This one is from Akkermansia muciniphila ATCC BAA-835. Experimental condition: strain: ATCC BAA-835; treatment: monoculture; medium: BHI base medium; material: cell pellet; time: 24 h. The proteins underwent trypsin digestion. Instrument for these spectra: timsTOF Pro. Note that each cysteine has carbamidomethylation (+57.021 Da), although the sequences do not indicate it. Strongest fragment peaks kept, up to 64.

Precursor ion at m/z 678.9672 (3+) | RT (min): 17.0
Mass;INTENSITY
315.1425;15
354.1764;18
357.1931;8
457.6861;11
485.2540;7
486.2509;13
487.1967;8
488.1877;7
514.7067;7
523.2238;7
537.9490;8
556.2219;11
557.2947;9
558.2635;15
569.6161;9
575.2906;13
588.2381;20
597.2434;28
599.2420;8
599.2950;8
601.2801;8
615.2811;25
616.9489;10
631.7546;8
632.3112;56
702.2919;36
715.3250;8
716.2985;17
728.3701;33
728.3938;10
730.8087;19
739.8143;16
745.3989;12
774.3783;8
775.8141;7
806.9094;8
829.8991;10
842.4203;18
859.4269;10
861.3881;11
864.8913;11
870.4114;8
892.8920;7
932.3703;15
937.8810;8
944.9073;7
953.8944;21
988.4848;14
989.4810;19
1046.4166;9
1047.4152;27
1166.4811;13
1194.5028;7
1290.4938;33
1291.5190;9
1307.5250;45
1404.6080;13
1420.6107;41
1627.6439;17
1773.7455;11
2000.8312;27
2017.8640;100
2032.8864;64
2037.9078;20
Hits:
1. DTSFHNETNFN(-17.03)LGWQNK | low
2. DTSFHNETNFNLGWQN(-17.03)K | very low
3. DTSFHNETNFNLGWQ(-17.03)NK | very low
The doubt is over which residue is modified.
Neutral mass: 2033.880 Da
Peak labels, taking the likeliest candidate:
y5	632.3112
b6	702.2919
b11	1290.4938
y6-NH3	728.3701
b10(2+)	597.2434
y5-NH3	615.2811
b5	588.2381
y8	989.4810
b13(2+)	730.8087
y7	842.4203
b8	932.3703
y4-NH3	558.2635
y4	575.2906
y6	745.3989
b8-H2O(2+)	457.6861
b9	1046.4166
y12-H2O(2+)	715.3250
int. LGW	357.1931
b9-H2O(2+)	514.7067
b16(2+)	944.9073